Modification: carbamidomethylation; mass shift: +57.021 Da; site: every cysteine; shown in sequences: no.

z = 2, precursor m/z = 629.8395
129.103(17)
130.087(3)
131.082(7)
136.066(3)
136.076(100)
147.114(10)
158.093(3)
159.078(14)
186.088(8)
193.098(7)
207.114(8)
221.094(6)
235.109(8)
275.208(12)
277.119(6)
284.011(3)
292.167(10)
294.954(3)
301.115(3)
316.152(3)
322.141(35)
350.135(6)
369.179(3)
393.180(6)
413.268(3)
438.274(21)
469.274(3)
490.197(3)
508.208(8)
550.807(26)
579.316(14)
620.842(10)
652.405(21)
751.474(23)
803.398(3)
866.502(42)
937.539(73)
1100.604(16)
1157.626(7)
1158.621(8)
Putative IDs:
1. TGYAN(deam)VTIYKK (0.99)
Chemical formula: C58H91N13O18; Calculated monoisotopic mass: 1257.6605 Da; Precursor mass error: +3.1 ppm; Bonds covered: 9 of 10; Protein match: Interleukin-1 receptor-like 1 (IL1RL1, Q01638); Residues: 97-107; Organism: Homo sapiens; Order not fixed by the main ion series: T7-I8
Fragment assignments: 129.103 [y1-H2O] | 130.087 [y1-NH3] | 131.082 [a2] | 136.076 [imm(Y)] | 147.114 [y1] | 159.078 [b2] | 193.098 [GY-CO internal] | 207.114 [YA-CO internal] | 221.094 [GY internal] | 235.109 [YA internal] | 275.208 [y2] | 292.167 [YK internal] | 316.152 [N(deam)VT internal] | 322.141 [b3] | 350.135 [YAN(deam) internal] | 393.180 [b4] | 438.274 [y3] | 469.274 [y8++] | 490.197 [b5-H2O] | 508.208 [b5] | 550.807 [y9++] | 579.316 [y10++] | 652.405 [y5] | 751.474 [y6] | 803.398 [b8-H2O] | 866.502 [y7] | 937.539 [y8] | 1100.604 [y9] | 1157.626 [y10] | 1158.621 [y10 M+1]

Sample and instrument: The sample originates from Homo sapiens. Proteins were proteolysed with trypsin. Frag. method: HCD.